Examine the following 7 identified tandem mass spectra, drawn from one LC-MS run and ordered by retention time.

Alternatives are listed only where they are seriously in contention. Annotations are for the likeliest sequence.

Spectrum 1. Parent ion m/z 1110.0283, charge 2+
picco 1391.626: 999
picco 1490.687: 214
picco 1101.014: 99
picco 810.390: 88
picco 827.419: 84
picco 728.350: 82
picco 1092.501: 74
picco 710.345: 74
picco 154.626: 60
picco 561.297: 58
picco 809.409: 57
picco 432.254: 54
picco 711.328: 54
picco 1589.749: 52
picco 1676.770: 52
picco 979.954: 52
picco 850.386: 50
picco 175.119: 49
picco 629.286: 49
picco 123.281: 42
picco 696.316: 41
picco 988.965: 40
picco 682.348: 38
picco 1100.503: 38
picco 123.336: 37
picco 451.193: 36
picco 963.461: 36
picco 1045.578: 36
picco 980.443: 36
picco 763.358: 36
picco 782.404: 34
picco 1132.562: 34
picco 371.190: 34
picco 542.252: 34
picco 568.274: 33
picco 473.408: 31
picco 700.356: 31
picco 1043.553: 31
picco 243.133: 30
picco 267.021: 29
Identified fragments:
m/z 175.12: y1
m/z 432.25: y3
m/z 561.30: y4
m/z 763.36: y6
m/z 850.39: y7
m/z 963.46: y8
m/z 1092.50: y9
m/z 1391.63: y12
m/z 696.32: y12++
m/z 1490.69: y13
m/z 1589.75: y14
m/z 1676.77: y15
m/z 243.13: b2
m/z 371.19: b3
m/z 542.25: b5
m/z 629.29: b6
m/z 728.35: b7
m/z 827.42: b8
m/z 979.95: y18-NH3++
m/z 710.35: b7-H2O
m/z 711.33: b7-NH3
m/z 809.41: b8-H2O
m/z 810.39: b8-NH3
m/z 700.36: a7
m/z 1100.50: precursor-H2O++
m/z 1101.01: precursor-NH3++
What it could be: {"IEQGNSVVPSDELSSDEKER via the M+1 peak": "near certain"}
Modified residues: none

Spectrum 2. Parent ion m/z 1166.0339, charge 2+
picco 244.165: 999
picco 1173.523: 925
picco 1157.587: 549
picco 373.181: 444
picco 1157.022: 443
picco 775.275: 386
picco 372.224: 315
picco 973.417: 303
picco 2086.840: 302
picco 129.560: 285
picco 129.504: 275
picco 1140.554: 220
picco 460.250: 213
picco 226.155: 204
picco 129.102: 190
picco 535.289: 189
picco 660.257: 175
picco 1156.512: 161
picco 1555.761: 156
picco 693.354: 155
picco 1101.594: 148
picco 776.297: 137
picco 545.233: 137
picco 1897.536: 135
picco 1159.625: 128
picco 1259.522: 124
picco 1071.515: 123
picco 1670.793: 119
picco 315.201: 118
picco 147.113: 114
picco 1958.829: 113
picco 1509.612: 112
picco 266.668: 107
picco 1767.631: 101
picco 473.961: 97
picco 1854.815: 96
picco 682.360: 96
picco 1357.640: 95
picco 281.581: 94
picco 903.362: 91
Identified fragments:
m/z 147.11: y1
m/z 244.17: y2
m/z 315.20: y3
m/z 372.22: y4
m/z 535.29: y5
m/z 693.35: y7
m/z 1071.52: y11
m/z 1357.64: y14
m/z 1555.76: y16
m/z 1670.79: y17
m/z 373.18: b3
m/z 545.23: b5
m/z 660.26: b6
m/z 775.28: b7
m/z 973.42: b9
m/z 1958.83: b19
m/z 129.10: y1-H2O
m/z 226.16: y2-H2O
m/z 1156.51: precursor-H2O++
m/z 1157.02: precursor-NH3++
What it could be: {"RTDGDDDVVGTQSYGASAYGAPK via the M+1 peak": "near certain"}
Modified residues: none | Protein match: Uncharacterized protein (AXG93_1998s1250, A0A176VPV7) | Organism: Marchantia polymorpha

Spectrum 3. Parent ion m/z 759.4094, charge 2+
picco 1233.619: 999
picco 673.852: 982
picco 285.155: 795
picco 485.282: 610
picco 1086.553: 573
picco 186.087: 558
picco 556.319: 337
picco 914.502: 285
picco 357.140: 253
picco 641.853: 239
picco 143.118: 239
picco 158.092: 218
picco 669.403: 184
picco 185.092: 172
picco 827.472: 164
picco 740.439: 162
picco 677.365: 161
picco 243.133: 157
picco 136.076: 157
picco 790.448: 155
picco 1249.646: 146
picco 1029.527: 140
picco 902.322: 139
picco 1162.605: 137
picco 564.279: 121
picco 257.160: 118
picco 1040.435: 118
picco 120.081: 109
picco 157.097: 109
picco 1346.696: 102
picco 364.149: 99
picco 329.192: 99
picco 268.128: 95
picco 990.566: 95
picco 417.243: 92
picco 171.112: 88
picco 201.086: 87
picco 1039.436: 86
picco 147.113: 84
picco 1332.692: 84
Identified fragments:
m/z 147.11: y1
m/z 417.24: y4
m/z 564.28: y5
m/z 677.37: y6
m/z 790.45: y7
m/z 990.57: y9
m/z 1162.61: y11
m/z 1249.65: y12
m/z 1346.70: y13
m/z 673.85: y13++
m/z 171.11: b2
m/z 641.85: y13-CH4SO++
m/z 143.12: a2
m/z 357.14: int PSGD
What it could be: {"AVPSGDSLLIM(+15.99)GNVK via the M+1 peak": "near certain"}
Modified residues: oxidation on M11 | Protein match: Ribonuclease (AXG93_1027s1120, A0A176W327) | Organism: Marchantia polymorpha

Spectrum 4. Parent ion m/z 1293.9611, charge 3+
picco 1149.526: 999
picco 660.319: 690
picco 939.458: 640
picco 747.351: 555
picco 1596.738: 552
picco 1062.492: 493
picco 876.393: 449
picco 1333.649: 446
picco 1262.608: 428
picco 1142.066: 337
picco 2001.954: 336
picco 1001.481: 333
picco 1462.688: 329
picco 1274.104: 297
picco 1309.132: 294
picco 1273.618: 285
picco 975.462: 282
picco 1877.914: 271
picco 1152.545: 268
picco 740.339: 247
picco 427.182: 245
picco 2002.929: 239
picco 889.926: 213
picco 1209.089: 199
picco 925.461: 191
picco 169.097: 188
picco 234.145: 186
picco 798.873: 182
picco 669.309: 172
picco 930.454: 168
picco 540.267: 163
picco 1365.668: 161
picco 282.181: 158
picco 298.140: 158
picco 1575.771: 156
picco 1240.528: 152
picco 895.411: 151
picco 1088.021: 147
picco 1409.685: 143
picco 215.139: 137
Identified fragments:
m/z 234.15: y2
m/z 660.32: y6
m/z 747.35: y7
m/z 876.39: y8
m/z 975.46: y9
m/z 1062.49: y10
m/z 1149.53: y11
m/z 1262.61: y12
m/z 1333.65: y13
m/z 1462.69: y14
m/z 1575.77: y15
m/z 2001.95: y19
m/z 1001.48: y19++
m/z 1142.07: y22++
m/z 895.41: b8
m/z 1240.53: b11
m/z 1596.74: b14
m/z 798.87: b14++
m/z 1877.91: b17
m/z 939.46: b17++
m/z 1088.02: b20++
m/z 1152.55: b21++
m/z 1209.09: b22++
m/z 1273.62: b23++
m/z 1309.13: b24++
m/z 1365.67: b25++
m/z 740.34: b7-H2O
m/z 930.45: b17-H2O++
m/z 215.14: a2
m/z 169.10: int PA
m/z 282.18: int PAL
m/z 298.14: int PEA
m/z 427.18: int PEAE
m/z 540.27: int PEAEL
m/z 669.31: int PEAELE
What it could be: {"ELTADEVHSEEKEVPALPEAELEALSSVESPAEESK via the M+1 peak": "very likely"}
Modified residues: none | Protein match: Uncharacterized protein (MARPO_0081s0068, A0A2R6WKH0) | Organism: Marchantia polymorpha

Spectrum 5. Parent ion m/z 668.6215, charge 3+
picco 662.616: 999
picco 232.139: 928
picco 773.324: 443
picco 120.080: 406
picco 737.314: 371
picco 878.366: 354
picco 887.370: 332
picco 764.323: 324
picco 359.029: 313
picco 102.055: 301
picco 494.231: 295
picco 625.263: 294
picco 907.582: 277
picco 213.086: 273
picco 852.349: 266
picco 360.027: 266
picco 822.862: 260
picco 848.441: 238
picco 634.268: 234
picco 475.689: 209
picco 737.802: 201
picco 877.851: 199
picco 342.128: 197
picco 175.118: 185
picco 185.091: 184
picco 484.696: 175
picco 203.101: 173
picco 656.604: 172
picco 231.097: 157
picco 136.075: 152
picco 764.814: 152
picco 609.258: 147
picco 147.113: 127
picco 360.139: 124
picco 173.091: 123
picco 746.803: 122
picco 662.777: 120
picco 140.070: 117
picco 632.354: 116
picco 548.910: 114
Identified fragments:
m/z 175.12: y1
m/z 232.14: y2
m/z 494.23: y4
m/z 609.26: y5
m/z 737.31: y7
m/z 852.35: y8
m/z 737.80: y14++
m/z 773.32: y15++
m/z 822.86: y16++
m/z 548.91: y16+++
m/z 887.37: y17++
m/z 231.10: b2
m/z 360.14: b3
m/z 764.32: y15-H2O++
m/z 764.81: y15-NH3++
m/z 878.37: y17-H2O++
m/z 213.09: b2-H2O
m/z 342.13: b3-H2O
m/z 102.06: a1
m/z 203.10: a2
m/z 662.62: precursor-H2O+++
m/z 120.08: immonium F
What it could be: {"ETEVASAIEALDGADFDGR with a calcium ion in place of two protons (+37.947 Da) (unlocalised)": "very likely"}
Protein match: RRM domain-containing protein (AXG93_3102s1600, A0A176W9H5) | Organism: Marchantia polymorpha

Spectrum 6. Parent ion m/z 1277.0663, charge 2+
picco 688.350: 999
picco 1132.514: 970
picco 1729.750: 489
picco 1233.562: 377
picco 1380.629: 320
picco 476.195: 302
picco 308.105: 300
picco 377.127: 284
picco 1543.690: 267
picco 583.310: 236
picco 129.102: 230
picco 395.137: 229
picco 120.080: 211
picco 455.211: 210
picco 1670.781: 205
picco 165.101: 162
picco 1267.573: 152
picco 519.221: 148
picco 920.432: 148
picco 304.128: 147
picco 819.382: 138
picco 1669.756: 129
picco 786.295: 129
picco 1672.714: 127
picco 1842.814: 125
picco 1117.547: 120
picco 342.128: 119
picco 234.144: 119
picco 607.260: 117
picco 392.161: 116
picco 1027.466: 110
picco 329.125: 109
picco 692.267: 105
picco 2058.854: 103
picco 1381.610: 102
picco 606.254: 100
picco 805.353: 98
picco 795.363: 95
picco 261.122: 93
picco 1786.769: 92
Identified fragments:
m/z 234.14: y2
m/z 688.35: y6
m/z 819.38: y7
m/z 920.43: y8
m/z 1132.51: y10
m/z 1233.56: y11
m/z 1380.63: y12
m/z 1543.69: y13
m/z 1672.71: y14
m/z 1729.75: y15
m/z 308.11: b2
m/z 395.14: b3
m/z 377.13: b3-H2O
m/z 476.20: b4-H2O
m/z 692.27: b6-H2O
m/z 805.35: b7-H2O
m/z 342.13: int PED
m/z 455.21: int PEDL
m/z 583.31: int PEDLK
m/z 120.08: immonium F
What it could be: {"FC(+57.02)SVSEIGEYFTPDTMPEDLKS via the M+1 peak": "near certain"}
Modified residues: carbamidomethylation on C2 | Protein match: CRAL-TRIO domain-containing protein (Mp_4g01620, A0AAF6B585) | Organism: Marchantia polymorpha

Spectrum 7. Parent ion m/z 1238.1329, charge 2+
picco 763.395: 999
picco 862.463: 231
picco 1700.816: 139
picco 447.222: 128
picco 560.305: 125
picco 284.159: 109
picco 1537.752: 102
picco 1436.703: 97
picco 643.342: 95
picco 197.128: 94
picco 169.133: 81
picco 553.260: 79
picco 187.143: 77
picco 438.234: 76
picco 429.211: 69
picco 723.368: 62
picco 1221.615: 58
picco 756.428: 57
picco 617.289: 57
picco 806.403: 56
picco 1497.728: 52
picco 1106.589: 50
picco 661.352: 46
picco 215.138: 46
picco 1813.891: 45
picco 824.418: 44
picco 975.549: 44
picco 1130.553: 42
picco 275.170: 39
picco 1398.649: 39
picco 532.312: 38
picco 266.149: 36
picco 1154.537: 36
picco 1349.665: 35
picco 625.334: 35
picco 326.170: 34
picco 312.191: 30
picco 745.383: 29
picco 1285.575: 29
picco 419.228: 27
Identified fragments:
m/z 275.17: y2
m/z 438.23: y3
m/z 553.26: y4
m/z 763.40: y6
m/z 862.46: y7
m/z 975.55: y8
m/z 1106.59: y9
m/z 1221.62: y10
m/z 1349.67: y11
m/z 1436.70: y12
m/z 1537.75: y13
m/z 1700.82: y14
m/z 1813.89: y15
m/z 1130.55: y19++
m/z 215.14: b2
m/z 312.19: b3
m/z 661.35: b6
m/z 745.38: y6-H2O
m/z 197.13: b2-H2O
m/z 643.34: b6-H2O
m/z 756.43: b7-H2O
m/z 187.14: a2
m/z 266.15: int PVS-H2O
m/z 284.16: int PVS
m/z 326.17: int PLD
m/z 447.22: int PVSY
m/z 560.31: int PVSYI
m/z 617.29: int PLDYQ
m/z 723.37: int PVSYIY
What it could be: {"TIPVSYIYTSQDMIVPLDYQK via the M+1 peak": "near certain"}
Modified residues: none | Protein match: AB hydrolase-1 domain-containing protein (Mp_3g14960, A0AAF6B0X9) | Organism: Marchantia polymorpha

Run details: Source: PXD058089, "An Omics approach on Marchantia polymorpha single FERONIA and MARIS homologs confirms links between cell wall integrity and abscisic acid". The sample was prepared from Marchantia polymorpha. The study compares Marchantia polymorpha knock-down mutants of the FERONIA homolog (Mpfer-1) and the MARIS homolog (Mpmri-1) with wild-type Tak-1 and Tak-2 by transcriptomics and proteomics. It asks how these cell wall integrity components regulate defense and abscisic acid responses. The sample: run type: fraction series; material: thallus with rhizoids; pooled conditions: Tak-1, Tak-2, Mpfer-1, Mpmri-1; extract: strong cation exchange fractionation; fraction: SCX fraction 5. Digestion: trypsin. Fragment spectra were generated by HCD and measured on Q Exactive Plus.